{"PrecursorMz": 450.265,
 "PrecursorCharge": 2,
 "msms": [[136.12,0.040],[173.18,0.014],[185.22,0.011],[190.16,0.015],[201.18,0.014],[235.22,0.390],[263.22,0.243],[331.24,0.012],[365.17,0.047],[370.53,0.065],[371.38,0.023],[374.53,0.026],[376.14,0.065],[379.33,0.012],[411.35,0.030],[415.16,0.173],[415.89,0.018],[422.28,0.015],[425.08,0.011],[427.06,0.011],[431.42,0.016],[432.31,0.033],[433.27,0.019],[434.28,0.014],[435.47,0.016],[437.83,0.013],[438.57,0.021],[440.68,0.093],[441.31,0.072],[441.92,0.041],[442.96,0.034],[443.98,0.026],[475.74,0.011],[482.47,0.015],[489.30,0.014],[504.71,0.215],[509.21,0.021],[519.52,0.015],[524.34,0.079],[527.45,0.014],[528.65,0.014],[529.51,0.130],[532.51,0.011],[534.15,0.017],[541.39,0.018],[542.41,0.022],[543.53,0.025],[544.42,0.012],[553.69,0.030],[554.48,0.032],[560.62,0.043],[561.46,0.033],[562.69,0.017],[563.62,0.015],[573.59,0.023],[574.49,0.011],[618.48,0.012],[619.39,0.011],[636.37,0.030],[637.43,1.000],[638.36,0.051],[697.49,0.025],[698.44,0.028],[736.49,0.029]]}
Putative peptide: YVLLTYK
Estimated probability: 90%
Alternatives: none close
Modified residues: none; Calculated monoisotopic mass: 898.5164 Da; Measured neutral mass: 898.515 Da
What each peak is:
637.43: y5
235.22: a2
263.22: b2
524.34: y4
441.31: prec-H2O²⁺
376.14: b3
638.36: y5 13C
411.35: y3
736.49: y6

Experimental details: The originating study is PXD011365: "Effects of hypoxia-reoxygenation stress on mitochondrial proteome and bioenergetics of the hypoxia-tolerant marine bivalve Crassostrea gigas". This one is from Magallana gigas. The sample: material: gill mitochondria; extract: phosphoprotein-enriched mitochondrial proteins. Protein digestion was performed with trypsin. Low-resolution MS/MS; allow 0.5 m/z on fragment masses.